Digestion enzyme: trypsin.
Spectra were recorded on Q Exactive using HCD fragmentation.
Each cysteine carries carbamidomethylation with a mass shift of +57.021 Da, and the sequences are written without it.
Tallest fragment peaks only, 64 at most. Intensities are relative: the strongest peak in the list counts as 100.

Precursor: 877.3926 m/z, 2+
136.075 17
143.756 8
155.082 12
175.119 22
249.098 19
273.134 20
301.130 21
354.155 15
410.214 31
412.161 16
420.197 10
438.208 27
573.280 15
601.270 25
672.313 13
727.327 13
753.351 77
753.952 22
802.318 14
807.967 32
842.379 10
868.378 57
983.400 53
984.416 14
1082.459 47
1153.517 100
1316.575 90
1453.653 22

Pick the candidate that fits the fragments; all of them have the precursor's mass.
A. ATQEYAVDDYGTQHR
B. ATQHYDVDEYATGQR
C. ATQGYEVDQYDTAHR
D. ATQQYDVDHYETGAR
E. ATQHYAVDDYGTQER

The answer is ATQHYAVDDYGTQER, option E.

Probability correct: 99%
Matched peaks:
- 136.075: Imm-Y
- 155.082: b(2)-H2O
- 175.119: y(1)
- 273.134: int(HY-CO)
- 301.130: int(HY)
- 410.214: a(4)
- 420.197: b(4)-H2O
- 438.208: b(4)
- 573.280: a(5)
- 601.270: b(5)
- 672.313: b(6)
- 727.327: y(12) 2+
- 753.351: y(6)
- 868.378: y(7)
- 983.400: y(8)
- 984.416: b(9)-NH3
- 1082.459: y(9)
- 1153.517: y(10)
- 1316.575: y(11)
- 1453.653: y(12)